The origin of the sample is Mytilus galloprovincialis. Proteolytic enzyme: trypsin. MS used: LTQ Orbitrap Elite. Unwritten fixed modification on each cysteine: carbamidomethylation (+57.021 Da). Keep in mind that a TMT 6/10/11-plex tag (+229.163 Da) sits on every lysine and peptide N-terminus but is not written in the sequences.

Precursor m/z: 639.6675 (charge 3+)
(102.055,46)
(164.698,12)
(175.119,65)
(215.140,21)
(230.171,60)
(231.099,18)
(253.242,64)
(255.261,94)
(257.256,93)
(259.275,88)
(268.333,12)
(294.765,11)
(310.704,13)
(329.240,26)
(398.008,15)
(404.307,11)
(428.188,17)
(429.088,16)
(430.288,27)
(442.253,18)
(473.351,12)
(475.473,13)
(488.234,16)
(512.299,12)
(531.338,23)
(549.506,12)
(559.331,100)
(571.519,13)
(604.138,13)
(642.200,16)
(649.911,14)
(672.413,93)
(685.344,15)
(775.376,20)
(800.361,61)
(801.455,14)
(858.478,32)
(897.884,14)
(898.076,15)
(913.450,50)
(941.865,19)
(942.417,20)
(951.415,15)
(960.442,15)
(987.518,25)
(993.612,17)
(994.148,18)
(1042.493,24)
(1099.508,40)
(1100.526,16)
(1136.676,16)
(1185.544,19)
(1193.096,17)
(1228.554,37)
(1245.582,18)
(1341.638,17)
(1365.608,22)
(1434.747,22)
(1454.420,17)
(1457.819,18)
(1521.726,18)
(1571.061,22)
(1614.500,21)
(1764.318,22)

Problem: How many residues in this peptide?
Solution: A total of 14 residues.

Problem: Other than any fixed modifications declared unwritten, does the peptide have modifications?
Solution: No, none.

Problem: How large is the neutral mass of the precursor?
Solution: Applying (m/z − 1.00728) × 3 yields 1915.981 Da.

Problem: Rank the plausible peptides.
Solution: VTELEGELDNEQRR
Match probability: 99%

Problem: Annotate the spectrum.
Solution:
- Imm-E, 102.055
- y1, 175.119
- tag ion, 230.171
- b1, 329.240
- b2, 430.288
- y3-NH3, 442.253
- a3, 531.338
- b3, 559.331
- b4, 672.413
- y5-NH3, 685.344
- y6-NH3, 800.361
- b5, 801.455
- b6, 858.478
- y7-NH3, 913.450
- b7, 987.518
- y8-NH3, 1042.493
- y9-NH3, 1099.508
- y10-NH3, 1228.554
- y10, 1245.582
- y11-NH3, 1341.638

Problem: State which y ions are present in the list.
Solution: y1 and y10.

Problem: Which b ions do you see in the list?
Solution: b1, b2, b3, b4, b5, b6 and b7.